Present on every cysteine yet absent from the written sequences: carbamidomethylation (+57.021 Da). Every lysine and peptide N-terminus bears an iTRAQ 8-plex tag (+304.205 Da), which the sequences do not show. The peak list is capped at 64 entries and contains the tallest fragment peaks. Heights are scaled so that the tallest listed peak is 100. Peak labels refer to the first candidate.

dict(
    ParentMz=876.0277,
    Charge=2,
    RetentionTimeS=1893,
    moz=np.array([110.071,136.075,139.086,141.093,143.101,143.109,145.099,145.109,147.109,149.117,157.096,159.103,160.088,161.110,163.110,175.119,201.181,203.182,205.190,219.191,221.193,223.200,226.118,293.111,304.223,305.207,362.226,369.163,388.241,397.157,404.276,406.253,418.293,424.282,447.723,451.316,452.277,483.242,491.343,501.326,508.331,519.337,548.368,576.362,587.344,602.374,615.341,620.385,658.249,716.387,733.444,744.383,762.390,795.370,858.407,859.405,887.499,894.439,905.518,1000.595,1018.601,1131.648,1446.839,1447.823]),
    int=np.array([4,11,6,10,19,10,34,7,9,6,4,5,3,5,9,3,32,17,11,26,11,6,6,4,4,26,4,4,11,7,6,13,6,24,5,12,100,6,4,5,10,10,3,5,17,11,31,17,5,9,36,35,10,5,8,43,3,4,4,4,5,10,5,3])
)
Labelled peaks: 451.316 y1, 508.331 y2, 733.444 y4, 1131.648 y8, 406.253 b1, 519.337 b2, 620.385 b3, 905.518 b6, 1018.601 b7, 501.326 b2-18, 602.374 b3-18, 887.499 b6-18, 1000.595 b7-18, 491.343 a2, 305.207 intact tag
Best candidate: TLTPSTLPQGK (confidence 0.50); alternatively TLTPSTIPQGK (confidence 0.50)
The I/L forms fit the peaks equally well.
Measured neutral mass: 1750.041 Da

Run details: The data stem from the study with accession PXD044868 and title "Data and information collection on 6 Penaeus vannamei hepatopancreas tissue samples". The sample originates from Penaeus vannamei. Conditions of this sample: material: hepatopancreas; treatment: white spot syndrome virus infection; time: 12 h post infection. The digesting enzyme was trypsin. Note that the instrument was Q Exactive HF.